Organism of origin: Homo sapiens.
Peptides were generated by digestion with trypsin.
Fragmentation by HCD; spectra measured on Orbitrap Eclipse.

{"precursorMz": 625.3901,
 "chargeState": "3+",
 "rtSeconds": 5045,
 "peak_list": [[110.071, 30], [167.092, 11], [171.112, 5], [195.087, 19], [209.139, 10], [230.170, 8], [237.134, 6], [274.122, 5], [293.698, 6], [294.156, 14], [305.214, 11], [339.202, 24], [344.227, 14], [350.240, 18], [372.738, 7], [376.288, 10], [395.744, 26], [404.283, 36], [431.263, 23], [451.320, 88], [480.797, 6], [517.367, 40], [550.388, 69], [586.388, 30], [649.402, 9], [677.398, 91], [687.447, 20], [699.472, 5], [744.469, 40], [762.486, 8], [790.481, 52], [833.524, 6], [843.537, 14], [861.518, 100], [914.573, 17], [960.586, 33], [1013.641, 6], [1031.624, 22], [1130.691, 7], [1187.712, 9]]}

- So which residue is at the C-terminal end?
  K, lysine.

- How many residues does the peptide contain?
  The peptide is 12 residues long.

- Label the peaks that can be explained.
  451.320,y1 +K(tmtpro)
550.388,y2 +V
687.447,y3 +H
344.227,y3++
744.469,y4 +G
372.738,y4++
843.537,y5 +V
914.573,y6 +A
1013.641,y7 +V
404.283,b1 +(tmtpro)-V
517.367,b2 +L
677.398,b3 +C(cam)
790.481,b4 +L
861.518,b5 +A
960.586,b6 +V
1031.624,b7 +A
1130.691,b8 +V
1187.712,b9 +G
376.288,a1
649.402,a3
762.486,a4
833.524,a5
167.092,internal GH-CO
171.112,internal AV
195.087,internal GH
209.139,internal HV-CO
237.134,internal HV
274.122,internal LC(cam)
294.156,internal VGH
110.071,immonium H
305.214,tag ion

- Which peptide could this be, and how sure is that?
  (tmtpro)-VLC(cam)LAVAVGHVK(tmtpro)
Match confidence: 99%
Other candidates: nothing close

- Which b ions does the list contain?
  b1, b2, b3, b4, b5, b6, b7, b8 and b9.

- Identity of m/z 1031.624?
  Identity of m/z 1031.624: b7 - the first 7 residues (VLCLAVA), charge 1+.